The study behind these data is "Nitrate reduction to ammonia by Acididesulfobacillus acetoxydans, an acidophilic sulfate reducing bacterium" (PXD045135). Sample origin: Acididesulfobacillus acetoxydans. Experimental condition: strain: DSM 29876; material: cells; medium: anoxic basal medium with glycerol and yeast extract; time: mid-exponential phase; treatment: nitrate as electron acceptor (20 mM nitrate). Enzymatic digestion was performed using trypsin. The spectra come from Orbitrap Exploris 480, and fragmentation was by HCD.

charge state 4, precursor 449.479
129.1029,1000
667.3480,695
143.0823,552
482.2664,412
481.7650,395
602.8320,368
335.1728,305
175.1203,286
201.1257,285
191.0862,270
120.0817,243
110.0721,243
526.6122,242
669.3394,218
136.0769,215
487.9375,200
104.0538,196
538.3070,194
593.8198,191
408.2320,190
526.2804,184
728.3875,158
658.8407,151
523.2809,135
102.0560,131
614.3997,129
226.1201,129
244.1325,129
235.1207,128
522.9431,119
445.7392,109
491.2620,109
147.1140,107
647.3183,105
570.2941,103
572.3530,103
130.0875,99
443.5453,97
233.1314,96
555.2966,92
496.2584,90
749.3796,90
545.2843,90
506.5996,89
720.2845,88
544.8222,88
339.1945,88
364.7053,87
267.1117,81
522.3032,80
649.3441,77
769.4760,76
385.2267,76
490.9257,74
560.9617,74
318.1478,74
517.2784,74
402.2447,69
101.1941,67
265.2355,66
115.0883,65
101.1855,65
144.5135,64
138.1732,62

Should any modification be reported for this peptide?
No, there is none to report.

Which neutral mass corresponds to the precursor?
It is 1793.887 Da, since (m/z − 1.00728) × 4 gives that value.

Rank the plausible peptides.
{"SMDKEELFQERLNR": "99%"}

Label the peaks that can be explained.
mz,ion
102.0560,imm. E
104.0538,imm. M
120.0817,imm. F
175.1203,y1+
191.0862,a2+
385.2267,y3-NH3+
402.2447,y3+
408.2320,y6++
481.7650,y7++
482.2664,y7++ isotope
487.9375,y11+++
526.2804,y12+++
526.6122,y12+++ isotope
538.3070,y8++
593.8198,y9-H2O++
602.8320,y9++
658.8407,y10-NH3++
667.3480,y10++
720.2845,b6+